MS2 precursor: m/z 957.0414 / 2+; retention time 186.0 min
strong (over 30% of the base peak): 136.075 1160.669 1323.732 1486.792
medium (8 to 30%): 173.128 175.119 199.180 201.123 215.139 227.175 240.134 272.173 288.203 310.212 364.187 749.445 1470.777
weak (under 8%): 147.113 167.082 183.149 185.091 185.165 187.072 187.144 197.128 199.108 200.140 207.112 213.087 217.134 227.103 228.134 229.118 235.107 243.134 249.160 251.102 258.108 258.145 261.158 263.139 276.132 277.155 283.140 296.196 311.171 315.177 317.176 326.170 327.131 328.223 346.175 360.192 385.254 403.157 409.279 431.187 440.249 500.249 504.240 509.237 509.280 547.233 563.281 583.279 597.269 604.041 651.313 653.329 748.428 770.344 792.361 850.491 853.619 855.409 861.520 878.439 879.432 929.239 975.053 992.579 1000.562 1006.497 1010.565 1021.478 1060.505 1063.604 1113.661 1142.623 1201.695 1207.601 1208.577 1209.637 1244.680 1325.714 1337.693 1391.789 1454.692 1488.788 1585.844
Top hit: ILTVYYPTTISYLLPR
Match confidence: 99%
Monoisotopic mass: 1912.0710 Da
Explained intensity: 57%
Bond coverage: 11 of 15
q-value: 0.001
Neutral mass: 1912.068 Da
Order taken from the database: S11-L13
Peak labels:
136.08 → imm(Y)
173.13 → internal TV-CO
175.12 → y1
187.14 → internal LT-CO
197.13 → internal LT-H2O
199.11 → internal PT
199.18 → a2
201.12 → internal TV
215.14 → internal LT
227.18 → b2
249.16 → internal YL-CO
251.10 → internal SY
263.14 → internal VY
272.17 → y2
277.16 → internal YL
310.21 → b3-H2O
327.13 → internal YY
328.22 → b3
346.18 → internal TVY-H2O
364.19 → internal TVY
385.25 → y3
409.28 → b4-H2O
748.43 → y6
861.52 → y7
1063.60 → y9
1160.67 → y10
1323.73 → y11
1486.79 → y12
1585.84 → y13

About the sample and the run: Sample organism: Schistosoma mansoni. The sample: material: male posterior third (back end); time: adult, 45 days after mouse infection; sex: male. The peptides come from proteins digested with trypsin.